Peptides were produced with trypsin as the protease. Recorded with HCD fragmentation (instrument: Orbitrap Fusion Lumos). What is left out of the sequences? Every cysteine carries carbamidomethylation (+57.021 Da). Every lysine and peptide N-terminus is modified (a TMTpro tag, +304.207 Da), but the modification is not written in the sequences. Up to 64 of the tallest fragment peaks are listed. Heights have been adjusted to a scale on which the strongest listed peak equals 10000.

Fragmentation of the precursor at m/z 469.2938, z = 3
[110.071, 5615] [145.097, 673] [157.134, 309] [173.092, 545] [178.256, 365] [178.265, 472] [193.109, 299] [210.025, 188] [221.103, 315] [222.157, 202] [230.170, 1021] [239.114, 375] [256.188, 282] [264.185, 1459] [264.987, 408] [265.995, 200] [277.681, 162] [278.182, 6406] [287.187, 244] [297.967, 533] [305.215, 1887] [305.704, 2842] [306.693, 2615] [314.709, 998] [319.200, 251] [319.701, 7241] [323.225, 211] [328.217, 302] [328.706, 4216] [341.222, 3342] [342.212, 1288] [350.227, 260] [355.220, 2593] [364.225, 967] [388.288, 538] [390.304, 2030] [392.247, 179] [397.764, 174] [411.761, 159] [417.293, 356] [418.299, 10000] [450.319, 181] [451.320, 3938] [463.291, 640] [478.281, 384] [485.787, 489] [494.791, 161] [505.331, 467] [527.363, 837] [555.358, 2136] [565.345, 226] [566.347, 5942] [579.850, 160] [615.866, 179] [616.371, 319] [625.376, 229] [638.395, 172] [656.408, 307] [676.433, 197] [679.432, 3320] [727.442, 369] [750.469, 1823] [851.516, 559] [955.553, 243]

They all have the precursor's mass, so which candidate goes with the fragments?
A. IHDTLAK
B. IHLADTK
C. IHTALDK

C.

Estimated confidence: 0.99
Fragment ions:
| m/z | ion |
|---|---|
| 418.299 | b_1 |
| 319.701 | b_3-H2O^2 |
| 278.182 | b_2^2 |
| 566.347 | y_2 |
| 110.071 | imm H |
| 328.706 | b_3^2 |
| 451.320 | y_1 |
| 679.432 | y_3 |
| 355.220 | b_4-H2O^2 |
| 555.358 | b_2 |
| 390.304 | a_1 |
| 305.215 | cleaved tag |
| 750.469 | y_4 |
| 364.225 | b_4^2 |
| 527.363 | a_2 |
| 145.097 | int TA-CO |
| 463.291 | p-H2O^3 |
| 851.516 | y_5 |
| 173.092 | int TA |
| 485.787 | y_6-H2O^2 |
| 478.281 | b_6^2 |
| 239.114 | int HT |
| 727.442 | b_4 |
| 221.103 | int HT-H2O |
| 656.408 | b_3 |
| 955.553 | b_6 |
| 638.395 | b_3-H2O |
| 494.791 | y_6^2 |
| 411.761 | b_5-H2O^2 |